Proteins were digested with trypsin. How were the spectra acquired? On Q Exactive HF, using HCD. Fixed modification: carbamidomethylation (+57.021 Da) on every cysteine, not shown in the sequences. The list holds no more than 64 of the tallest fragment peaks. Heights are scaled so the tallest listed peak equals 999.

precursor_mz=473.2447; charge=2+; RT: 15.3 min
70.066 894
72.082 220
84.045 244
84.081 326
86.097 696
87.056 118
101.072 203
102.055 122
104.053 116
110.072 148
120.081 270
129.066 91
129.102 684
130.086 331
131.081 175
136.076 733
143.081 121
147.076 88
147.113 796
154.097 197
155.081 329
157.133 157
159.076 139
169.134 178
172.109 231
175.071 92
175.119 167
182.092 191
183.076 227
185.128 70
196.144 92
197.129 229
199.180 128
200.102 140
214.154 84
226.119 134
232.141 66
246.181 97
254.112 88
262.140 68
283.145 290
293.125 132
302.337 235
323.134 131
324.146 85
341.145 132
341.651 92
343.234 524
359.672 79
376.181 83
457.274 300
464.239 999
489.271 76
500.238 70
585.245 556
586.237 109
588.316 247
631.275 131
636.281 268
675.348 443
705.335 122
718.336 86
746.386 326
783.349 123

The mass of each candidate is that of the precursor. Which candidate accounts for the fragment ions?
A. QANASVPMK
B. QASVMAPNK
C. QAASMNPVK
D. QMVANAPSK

Answer C: QAASMNPVK. Number of matched b and y ions: 3 for A, 3 for B, 8 for C and 1 for D.

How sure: 99%
Interpreted peaks: 70.07 is P immonium, 72.08 is V immonium, 84.05 is Q-17 immonium, 84.08 is K-17 immonium, 87.06 is N immonium, 101.07 is a1, 104.05 is M immonium, 129.10 is y1-18, 130.09 is y1-17, 131.08 is AS-28 internal, 143.08 is AA internal, 147.11 is y1, 159.08 is AS internal, 169.13 is PV-28 internal, 172.11 is a2, 182.09 is b2-18, 183.08 is b2-17, 197.13 is PV internal, 200.10 is b2, 246.18 is y2, 254.11 is b3-17, 341.15 is b4-17, 343.23 is y3, 457.27 is y4, 464.24 is precursor-18^2, 585.25 is b6-18, 588.32 is y5, 675.35 is y6, 746.39 is y7